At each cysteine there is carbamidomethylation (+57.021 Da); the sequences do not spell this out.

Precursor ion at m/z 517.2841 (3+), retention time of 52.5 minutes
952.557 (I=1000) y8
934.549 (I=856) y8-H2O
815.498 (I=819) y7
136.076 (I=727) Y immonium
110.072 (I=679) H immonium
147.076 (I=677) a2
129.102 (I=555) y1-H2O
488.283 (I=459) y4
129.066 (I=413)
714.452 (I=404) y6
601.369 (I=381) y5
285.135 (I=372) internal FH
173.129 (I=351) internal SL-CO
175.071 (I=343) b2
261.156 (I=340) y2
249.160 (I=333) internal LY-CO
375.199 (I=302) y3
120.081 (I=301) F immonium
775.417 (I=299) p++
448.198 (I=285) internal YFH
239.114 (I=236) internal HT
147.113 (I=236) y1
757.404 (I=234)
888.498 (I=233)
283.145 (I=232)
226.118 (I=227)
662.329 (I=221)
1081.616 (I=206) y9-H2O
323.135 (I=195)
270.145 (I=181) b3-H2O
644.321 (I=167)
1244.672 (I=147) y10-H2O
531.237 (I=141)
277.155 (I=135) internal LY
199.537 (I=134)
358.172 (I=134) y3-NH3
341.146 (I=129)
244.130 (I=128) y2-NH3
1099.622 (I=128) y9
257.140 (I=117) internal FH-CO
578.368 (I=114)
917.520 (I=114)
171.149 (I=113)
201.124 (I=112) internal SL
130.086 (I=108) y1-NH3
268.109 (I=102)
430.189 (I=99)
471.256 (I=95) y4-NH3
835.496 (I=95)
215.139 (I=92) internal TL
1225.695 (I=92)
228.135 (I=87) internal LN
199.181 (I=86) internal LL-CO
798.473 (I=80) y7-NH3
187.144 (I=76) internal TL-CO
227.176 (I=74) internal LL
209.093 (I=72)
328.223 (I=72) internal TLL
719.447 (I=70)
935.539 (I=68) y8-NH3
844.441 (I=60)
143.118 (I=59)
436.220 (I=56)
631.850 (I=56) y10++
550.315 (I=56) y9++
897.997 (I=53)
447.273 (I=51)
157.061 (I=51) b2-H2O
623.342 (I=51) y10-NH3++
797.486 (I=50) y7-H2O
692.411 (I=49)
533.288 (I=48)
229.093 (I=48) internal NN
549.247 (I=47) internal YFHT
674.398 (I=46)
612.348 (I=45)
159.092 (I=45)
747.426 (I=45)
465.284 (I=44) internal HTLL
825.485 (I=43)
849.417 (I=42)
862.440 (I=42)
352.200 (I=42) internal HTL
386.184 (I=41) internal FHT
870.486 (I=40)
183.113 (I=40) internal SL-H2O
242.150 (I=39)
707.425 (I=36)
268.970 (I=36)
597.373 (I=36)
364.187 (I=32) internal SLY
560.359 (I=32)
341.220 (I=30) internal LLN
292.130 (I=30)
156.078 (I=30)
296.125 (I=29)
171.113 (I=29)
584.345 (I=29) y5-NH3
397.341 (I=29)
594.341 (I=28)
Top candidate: SSLYFHTLLLNNK
Reliability: 99%
Competing matches: -
Chemical formula: C72H112N18O20; Calculated monoisotopic mass: 1548.8300 Da; Intensity explained: 75%; Neutral mass: 1548.830 Da

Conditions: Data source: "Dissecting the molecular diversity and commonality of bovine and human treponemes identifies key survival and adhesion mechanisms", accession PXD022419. Cleaved with trypsin. These spectra were measured on Q Exactive.